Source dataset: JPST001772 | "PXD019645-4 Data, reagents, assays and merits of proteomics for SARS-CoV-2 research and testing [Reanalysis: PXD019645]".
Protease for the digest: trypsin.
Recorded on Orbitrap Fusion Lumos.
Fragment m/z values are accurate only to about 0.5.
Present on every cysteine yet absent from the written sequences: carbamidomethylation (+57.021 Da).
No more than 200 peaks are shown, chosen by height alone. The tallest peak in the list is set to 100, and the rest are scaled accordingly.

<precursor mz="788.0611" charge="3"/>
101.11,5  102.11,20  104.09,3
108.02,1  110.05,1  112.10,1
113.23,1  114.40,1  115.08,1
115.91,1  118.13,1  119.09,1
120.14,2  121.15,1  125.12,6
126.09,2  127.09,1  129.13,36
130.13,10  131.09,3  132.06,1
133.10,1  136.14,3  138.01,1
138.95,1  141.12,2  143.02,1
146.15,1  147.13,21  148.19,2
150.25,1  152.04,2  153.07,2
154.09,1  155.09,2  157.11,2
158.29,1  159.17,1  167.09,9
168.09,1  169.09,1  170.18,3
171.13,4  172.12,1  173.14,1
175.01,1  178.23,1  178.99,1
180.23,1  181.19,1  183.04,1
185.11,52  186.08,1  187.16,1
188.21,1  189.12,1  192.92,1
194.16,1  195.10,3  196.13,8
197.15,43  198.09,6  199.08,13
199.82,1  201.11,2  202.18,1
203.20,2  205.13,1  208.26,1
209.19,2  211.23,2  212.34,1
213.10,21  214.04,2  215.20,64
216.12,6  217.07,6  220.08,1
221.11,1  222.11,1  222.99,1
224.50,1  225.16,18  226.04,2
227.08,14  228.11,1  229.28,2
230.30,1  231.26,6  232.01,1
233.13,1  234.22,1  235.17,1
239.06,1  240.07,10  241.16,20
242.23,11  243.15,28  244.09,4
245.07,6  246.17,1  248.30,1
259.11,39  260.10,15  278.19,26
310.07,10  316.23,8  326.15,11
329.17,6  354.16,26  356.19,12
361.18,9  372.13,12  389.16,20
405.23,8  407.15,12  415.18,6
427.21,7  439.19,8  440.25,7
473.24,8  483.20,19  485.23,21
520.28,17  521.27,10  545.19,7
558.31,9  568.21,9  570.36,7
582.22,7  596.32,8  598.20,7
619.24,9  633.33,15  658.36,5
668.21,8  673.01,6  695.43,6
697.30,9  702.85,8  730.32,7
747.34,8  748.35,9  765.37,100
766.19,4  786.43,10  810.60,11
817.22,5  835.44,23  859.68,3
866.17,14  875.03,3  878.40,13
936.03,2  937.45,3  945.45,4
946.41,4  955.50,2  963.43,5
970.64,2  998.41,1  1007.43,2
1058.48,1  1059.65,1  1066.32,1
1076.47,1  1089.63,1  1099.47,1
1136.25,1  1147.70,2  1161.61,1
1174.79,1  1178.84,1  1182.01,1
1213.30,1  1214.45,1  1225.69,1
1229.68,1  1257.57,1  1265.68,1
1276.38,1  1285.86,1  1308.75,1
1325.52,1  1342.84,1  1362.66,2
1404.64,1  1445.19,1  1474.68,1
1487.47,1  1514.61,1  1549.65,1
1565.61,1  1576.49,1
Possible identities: {"ELEEIQSEKEALQSDLLEMK": "firm, 99%"}
PTMs: none
Formula: C100H168N24O39S
Bond coverage: 12 of 19
Observed mass: 2361.161 Da
Order not shown by the fragments: E1-L2, E4-I5, Q6-E8, K9-L12
Ion assignments:
- 215.20: a2
- 129.13: y1-H2O
- 243.15: b2
- 354.16: b3-H2O
- 278.19: y2
- 835.44: y7
- 147.13: y1
- 102.11: a1
- 389.16: y3-H2O
- 483.20: b4-H2O
- 225.16: b2-H2O
- 520.28: y4
- 633.33: y5
- 372.13: b3
- 407.15: y3
- 748.35: y6
- 596.32: b5-H2O
- 702.85: y12++
- 730.32: y6-H2O
- 963.43: y8
- 946.41: y8-NH3
- 945.45: y8-H2O
- 104.09: immonium M
- 875.03: y15++